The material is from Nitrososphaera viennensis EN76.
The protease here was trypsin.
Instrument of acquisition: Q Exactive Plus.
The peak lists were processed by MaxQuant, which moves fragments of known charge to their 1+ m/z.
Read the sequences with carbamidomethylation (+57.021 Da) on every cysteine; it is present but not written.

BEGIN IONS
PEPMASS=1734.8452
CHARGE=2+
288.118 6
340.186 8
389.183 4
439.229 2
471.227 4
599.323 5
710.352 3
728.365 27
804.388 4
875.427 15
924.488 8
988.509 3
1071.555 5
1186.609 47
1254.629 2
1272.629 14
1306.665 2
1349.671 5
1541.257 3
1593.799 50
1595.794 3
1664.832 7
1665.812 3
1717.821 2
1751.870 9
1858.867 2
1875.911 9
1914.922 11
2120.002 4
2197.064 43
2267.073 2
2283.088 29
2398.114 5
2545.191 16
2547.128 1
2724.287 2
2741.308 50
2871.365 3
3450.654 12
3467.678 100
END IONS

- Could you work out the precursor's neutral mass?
  In daltons, 3467.676, from (m/z − 1.00728) × 2.

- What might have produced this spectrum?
  KEMPLEPVFNSPGQYSAPFYPTIATTYTYR
How sure: 99%

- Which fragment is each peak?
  {"internal PLE": 340.186, "b(3)": 389.183, "y(3)": 439.229, "internal EMPL": 471.227, "b(5)": 599.323, "b(6)-H2O": 710.352, "b(6)": 728.365, "y(6)": 804.388, "y(7)": 875.427, "b(8)": 924.488, "y(8)": 988.509, "b(9)": 1071.555, "y(10)": 1186.609, "b(11)-H2O": 1254.629, "b(11)": 1272.629, "y(11)": 1349.671, "y(13)": 1593.799, "y(14)": 1664.832, "b(15)": 1717.821, "y(15)": 1751.870, "b(17)-NH3": 1858.867, "b(17)": 1875.911, "y(16)": 1914.922, "b(19)": 2120.002, "y(19)": 2197.064, "y(20)-NH3": 2267.073, "b(20)": 2283.088, "y(21)": 2398.114, "y(22)": 2545.191, "y(24)-NH3": 2724.287, "y(24)": 2741.308}